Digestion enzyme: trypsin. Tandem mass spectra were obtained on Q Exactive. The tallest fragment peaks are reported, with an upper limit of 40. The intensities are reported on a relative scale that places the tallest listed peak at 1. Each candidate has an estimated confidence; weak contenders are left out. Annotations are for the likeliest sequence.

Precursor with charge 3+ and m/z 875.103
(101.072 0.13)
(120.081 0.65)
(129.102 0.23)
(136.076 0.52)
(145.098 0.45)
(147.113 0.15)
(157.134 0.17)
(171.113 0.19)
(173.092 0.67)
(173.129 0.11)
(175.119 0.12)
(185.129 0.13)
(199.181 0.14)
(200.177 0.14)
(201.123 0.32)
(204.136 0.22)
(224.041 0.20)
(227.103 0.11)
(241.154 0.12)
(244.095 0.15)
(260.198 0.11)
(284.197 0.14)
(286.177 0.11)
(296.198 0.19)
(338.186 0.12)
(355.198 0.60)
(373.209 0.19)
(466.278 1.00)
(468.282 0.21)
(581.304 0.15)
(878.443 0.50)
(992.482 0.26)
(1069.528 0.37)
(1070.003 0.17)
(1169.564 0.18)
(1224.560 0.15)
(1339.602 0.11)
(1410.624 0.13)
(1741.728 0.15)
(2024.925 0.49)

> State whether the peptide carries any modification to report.
Yes, record deamidation on N21.

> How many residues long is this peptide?
The peptide has 24 residues.

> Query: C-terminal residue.
Lysine, i.e. K.

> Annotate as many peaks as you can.
147.113 = y1 +K, 466.278 = y3 +YR, 581.304 = y4 +N[+0.9840], 878.443 = y7 +PEA, 992.482 = y8 +N, 1224.560 = y10 +TM, 1339.602 = y11 +D, 1410.624 = y12 +A, 1741.728 = y15 +DSE, 2024.925 = y18 +GLL, 1169.564 = y21^2+ +SLL, 173.092 = b2 +TA, 286.177 = b3 +I, 373.209 = b4 +S, 129.102 = y1-H2O, 355.198 = b4-H2O, 468.282 = b5-H2O, 145.098 = a2, 157.134 = int. AI-CO, 171.113 = int. LG, 173.129 = int. IS-CO, 185.129 = int. AI, 201.123 = int. IS, 227.103 = int. PE, 284.197 = int. LLG, 136.076 = Imm-Y

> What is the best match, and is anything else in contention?
  TAISLLGLLDSEADTMNPEAN[+0.9840]YRK: 99%

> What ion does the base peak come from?
The ion at m/z 466.278 is y3, corresponding to the last 3 residues (YRK), charge 1+.

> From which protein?
Citrate synthase 2 (citZ, P39120), residues 96 to 119.

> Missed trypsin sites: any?
n = 1; after R23.